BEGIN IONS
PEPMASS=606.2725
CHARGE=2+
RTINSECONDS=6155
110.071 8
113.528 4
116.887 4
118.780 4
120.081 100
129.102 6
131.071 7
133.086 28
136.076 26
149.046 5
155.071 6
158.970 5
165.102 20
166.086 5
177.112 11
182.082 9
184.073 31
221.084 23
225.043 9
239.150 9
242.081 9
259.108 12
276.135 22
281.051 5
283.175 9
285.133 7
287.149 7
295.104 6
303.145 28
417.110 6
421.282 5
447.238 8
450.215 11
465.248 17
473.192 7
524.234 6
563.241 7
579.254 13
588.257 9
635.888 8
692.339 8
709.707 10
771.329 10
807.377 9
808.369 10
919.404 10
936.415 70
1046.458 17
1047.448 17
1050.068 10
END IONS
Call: FQEDIEFHF
Probability: 99%
Alternatives: none found
Modified residues: none; Formula: C58H74N12O17; Intensity explained: 47%; Bonds covered: 7 of 8; Precursor neutral mass: 1210.530 Da
Fragment ions: y1 (166.09); y2 (303.15); y3 (450.22); y4 (579.25); y5 (692.34); y6 (807.38); y7 (936.42); b2 (276.14); b8 (1046.46); y2-H2O (285.13); y8-NH3 (1047.45); b2-NH3 (259.11); imm. H (110.07); imm. F (120.08)

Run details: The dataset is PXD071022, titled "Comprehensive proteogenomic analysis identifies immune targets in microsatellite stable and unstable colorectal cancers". Derived from Homo sapiens. Experimental condition: material: primary tumor tissue (colon); clinical group: gastrointestinal stromal tumor; extract: HLA class I peptides (W6/32 immunoprecipitation). Which protease was used? None; the peptides were measured undigested. Instrument = Orbitrap Ascend.